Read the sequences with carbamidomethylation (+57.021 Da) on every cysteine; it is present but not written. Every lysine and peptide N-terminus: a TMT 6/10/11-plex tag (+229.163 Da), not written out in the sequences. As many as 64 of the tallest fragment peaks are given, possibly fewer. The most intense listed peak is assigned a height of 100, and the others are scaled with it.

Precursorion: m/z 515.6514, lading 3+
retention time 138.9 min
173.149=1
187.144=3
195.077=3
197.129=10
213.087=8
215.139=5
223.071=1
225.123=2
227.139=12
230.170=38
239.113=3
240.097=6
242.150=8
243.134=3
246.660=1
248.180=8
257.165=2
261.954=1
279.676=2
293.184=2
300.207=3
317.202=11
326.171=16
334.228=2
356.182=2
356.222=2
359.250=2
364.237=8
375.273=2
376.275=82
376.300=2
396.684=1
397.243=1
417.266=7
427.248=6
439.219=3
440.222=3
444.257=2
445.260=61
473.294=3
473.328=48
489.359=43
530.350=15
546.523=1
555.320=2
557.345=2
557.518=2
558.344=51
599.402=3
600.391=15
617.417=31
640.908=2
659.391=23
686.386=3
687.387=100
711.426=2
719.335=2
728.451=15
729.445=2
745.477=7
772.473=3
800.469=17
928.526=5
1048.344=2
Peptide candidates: {"SQLELQQLK": "99%"}
Elemental formula: C63[13C]8H123N15[15N]2O20
Calculated mass: 1543.9339 Da
Mass error: -1.0 ppm
Explained intensity: 75%
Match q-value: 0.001
Organism: Homo sapiens
Order not fixed by the main ion series: none
Labelled peaks:
  376.28 y1
  489.36 y2
  617.42 y3
  745.48 y4
  317.20 b1
  445.26 b2
  558.34 b3
  687.39 b4
  800.47 b5
  928.53 b6
  359.25 y1-17
  600.39 y3-17
  728.45 y4-17
  427.25 b2-18
  417.27 a2
  530.35 a3
  659.39 a4
  772.47 a5
  215.14 internal LE-28
  225.12 internal LE-18
  242.15 internal QL
  243.13 internal LE
  230.17 tag ion

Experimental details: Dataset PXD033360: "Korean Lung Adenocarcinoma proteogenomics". Taxon: Homo sapiens. The sample: material: lung tissue; clinical group: never-smoker lung adenocarcinoma without EGFR or ALK alteration; extract: tryptic peptides, high-pH reversed-phase fraction, global proteome; fraction: 24. Peptides were generated by digestion with trypsin. These are HCD spectra acquired on Q Exactive.